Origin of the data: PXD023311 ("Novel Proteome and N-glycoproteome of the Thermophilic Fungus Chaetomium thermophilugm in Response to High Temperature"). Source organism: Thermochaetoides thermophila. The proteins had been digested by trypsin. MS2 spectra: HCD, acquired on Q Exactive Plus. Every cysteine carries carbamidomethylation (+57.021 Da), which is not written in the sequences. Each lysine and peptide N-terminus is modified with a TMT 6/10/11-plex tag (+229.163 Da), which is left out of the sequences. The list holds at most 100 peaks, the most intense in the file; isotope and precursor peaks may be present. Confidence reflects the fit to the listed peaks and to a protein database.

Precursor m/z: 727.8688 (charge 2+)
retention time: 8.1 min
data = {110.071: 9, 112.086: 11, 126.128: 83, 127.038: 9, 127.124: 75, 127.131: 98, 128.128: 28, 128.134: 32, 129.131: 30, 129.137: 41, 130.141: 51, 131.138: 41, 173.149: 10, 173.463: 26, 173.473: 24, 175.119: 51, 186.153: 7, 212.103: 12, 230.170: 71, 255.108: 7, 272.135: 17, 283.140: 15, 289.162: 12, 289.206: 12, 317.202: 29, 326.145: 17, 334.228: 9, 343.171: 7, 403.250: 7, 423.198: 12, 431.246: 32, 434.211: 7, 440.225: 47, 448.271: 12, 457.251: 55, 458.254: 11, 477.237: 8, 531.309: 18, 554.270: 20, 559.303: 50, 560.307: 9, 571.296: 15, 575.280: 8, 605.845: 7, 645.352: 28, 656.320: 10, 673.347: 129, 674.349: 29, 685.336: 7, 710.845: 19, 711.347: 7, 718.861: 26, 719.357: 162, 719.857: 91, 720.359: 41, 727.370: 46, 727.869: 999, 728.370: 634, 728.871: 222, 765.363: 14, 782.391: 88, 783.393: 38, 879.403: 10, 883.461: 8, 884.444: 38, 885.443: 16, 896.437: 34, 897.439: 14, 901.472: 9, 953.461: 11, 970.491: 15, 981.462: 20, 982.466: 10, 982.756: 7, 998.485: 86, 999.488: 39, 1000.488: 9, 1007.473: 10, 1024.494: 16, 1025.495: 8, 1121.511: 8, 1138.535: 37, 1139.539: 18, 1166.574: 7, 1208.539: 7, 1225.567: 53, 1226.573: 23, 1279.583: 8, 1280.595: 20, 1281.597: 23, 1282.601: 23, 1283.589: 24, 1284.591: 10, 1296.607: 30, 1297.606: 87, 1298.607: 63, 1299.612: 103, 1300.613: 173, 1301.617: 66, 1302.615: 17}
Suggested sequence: SNQNPNNPANR (99%)
PTMs: only the fixed ones
Formula: C55[13C]4H96N21[15N]O21
Bonds covered: 9 of 10
From protein: Putative RNA binding protein (CTHT_0014730, G0S1T3)
Species: Chaetomium thermophilum
Neutral mass: 1453.723 Da
Residues whose order the peaks leave open: P8-A9
Assigned peaks:
112.086	imm. R-NH3
126.128	tag reporter
127.124	tag reporter
127.131	tag reporter
128.128	tag reporter
128.134	tag reporter
129.131	tag reporter
129.137	tag reporter
130.141	tag reporter
131.138	tag reporter
175.119	y1
212.103	int NP
230.170	whole tag
272.135	y2-NH3
283.140	int NPA
289.162	y2
289.206	a1
317.202	b1
326.145	int NPN
343.171	y6++
403.250	a2
423.198	int PNNP
431.246	b2
440.225	y4-NH3
457.251	y4
458.254	y4 isotope
531.309	a3
554.270	y5-NH3
559.303	b3
560.307	b3 isotope
571.296	y5
645.352	a4
656.320	b4-NH3
673.347	b4
674.349	b4 isotope
685.336	y6
718.861	parent-H2O++
719.357	parent-NH3++
719.857	parent-NH3++ isotope
720.359	parent-NH3++ 2nd isotope
727.869	parent++
728.370	parent++ isotope
728.871	parent++ 2nd isotope
765.363	y7-NH3
782.391	y7
783.393	y7 isotope
879.403	y8-NH3
884.444	b6
885.443	b6 isotope
896.437	y8
897.439	y8 isotope
970.491	a7
981.462	b7-NH3
982.466	b7-NH3 isotope
998.485	b7
999.488	b7 isotope
1000.488	b7 2nd isotope
1007.473	y9-NH3
1024.494	y9
1025.495	y9 isotope
1121.511	y10-NH3
1138.535	y10
1139.539	y10 isotope
1166.574	b9